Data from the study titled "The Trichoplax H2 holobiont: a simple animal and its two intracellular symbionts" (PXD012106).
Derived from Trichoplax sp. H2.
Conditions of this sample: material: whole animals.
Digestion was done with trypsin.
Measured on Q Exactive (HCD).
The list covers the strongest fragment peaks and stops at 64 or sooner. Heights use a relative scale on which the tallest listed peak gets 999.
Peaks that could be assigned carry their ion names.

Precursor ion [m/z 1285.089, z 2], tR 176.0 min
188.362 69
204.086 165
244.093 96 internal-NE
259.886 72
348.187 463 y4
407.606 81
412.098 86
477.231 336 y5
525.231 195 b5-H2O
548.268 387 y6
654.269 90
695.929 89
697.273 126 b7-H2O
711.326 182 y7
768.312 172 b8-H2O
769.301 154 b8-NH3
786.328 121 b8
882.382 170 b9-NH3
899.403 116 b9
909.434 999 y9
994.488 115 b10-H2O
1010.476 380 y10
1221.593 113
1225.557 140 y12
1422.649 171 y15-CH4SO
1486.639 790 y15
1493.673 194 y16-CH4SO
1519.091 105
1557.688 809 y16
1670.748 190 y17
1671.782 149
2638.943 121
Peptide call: EVANEGDALIAGGM(+15.99)SQTPTYAEGGSK
ID confidence: strong, 90%
Mods: oxidation on M14 | Chemical formula: C106H169N29O43S | Cleavages seen: 11 of 25 | Protein match: Hcy-binding domain-containing protein (TRIADDRAFT_63717, B3RR63) | Position in protein: 99-124 | Measured neutral mass: 2568.163 Da | Order taken from the database: E1-A8, G12-M14, S15-Q16, P18-T19, G23-K26